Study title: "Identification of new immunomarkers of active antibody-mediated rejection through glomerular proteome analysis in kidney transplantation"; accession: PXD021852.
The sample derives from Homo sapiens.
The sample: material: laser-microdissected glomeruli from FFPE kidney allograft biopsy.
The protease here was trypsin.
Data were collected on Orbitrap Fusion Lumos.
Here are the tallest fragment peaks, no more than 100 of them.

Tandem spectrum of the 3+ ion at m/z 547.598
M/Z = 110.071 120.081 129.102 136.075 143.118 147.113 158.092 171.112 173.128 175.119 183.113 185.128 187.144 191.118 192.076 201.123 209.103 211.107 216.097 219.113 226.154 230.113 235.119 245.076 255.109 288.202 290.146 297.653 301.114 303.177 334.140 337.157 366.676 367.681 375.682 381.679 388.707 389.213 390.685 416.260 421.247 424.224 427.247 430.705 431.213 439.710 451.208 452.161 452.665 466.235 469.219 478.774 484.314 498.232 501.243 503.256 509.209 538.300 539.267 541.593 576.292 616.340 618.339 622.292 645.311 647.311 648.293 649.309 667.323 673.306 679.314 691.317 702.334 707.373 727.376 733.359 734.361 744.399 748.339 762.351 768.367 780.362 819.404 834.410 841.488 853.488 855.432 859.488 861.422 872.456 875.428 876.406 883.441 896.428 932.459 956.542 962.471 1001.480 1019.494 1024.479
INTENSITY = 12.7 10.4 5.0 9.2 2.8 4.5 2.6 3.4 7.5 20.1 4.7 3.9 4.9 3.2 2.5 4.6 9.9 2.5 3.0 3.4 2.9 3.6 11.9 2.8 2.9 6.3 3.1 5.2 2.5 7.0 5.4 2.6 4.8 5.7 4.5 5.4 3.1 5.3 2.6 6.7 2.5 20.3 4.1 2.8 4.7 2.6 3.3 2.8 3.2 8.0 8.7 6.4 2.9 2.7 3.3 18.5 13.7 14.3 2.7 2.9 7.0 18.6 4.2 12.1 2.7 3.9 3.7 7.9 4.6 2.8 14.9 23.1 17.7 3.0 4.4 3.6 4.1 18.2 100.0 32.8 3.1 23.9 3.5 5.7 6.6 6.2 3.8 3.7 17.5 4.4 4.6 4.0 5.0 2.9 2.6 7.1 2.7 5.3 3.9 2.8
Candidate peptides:
  AHGQDLGTLGS[+27.9949]C[+57.0215]LQR [90%]
Chemical formula: C66H109N23O24S | Bonds covered: 11 of 14 | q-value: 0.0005 | Protein: Collagen alpha-3(IV) chain (COL4A3, Q01955) | Location: 1482-1496 | Protein's organism: Homo sapiens | Neutral mass: 1639.772 Da | Order not fixed by the main ion series: A1-H2, G3-D5
Assigned peaks: 110.071: imm. H, 143.118: internal LG-CO, 158.092: y1-NH3, 171.112: internal LG, 175.119: y1, 209.103: b2, 255.109: b5++, 301.114: internal GQD, 303.177: y2, 337.157: y5-H2O++, 381.679: b8-H2O++, 390.685: b8++, 416.260: y3, 431.213: y7++, 501.243: y9-H2O++, 509.209: b5, 541.593: precursor-H2O+++, 576.292: y4, 622.292: b6, 673.306: y5-H2O, 679.314: b7, 691.317: y5, 748.339: y6, 762.351: b8-H2O, 780.362: b8, 861.422: y7, 875.428: b9-H2O, 932.459: b10-H2O, 962.471: y8, 1001.480: y9-H2O, 1019.494: y9